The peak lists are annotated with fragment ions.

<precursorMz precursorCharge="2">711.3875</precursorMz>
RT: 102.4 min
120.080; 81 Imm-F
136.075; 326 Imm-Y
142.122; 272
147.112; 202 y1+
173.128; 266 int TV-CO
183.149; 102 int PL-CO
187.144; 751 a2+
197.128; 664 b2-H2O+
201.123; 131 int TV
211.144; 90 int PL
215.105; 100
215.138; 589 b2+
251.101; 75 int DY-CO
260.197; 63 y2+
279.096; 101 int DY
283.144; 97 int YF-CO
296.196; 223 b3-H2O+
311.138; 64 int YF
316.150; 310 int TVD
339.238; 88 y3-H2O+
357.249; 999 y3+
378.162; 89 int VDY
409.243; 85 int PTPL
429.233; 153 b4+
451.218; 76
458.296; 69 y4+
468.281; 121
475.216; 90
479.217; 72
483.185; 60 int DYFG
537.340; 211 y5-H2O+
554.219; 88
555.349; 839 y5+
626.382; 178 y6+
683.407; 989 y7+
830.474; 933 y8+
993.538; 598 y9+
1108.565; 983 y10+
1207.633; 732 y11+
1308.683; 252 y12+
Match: ITVDYFGAPTPLK
Match confidence: secure, 99%
Other possibilities: nothing close
Modified residues: none; Elemental formula: C68H104N14O19; Theoretical neutral mass: 1420.7602 Da; Mass error: +0.2 ppm; Backbone bonds with an ion: 12 of 12; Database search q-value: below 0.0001; Taxon: Chlamydomonas reinhardtii; Precursor neutral mass: 1420.760 Da; Residues the ladder does not order: none

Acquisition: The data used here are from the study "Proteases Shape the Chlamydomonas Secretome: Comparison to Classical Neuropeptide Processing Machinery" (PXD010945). The sample originates from Chlamydomonas reinhardtii. Recorded for this sample: material: soluble secretome of mating gametes; extract: SDS-PAGE gel slice, tryptic digest. Proteins were digested with trypsin. Data acquired on Orbitrap Fusion.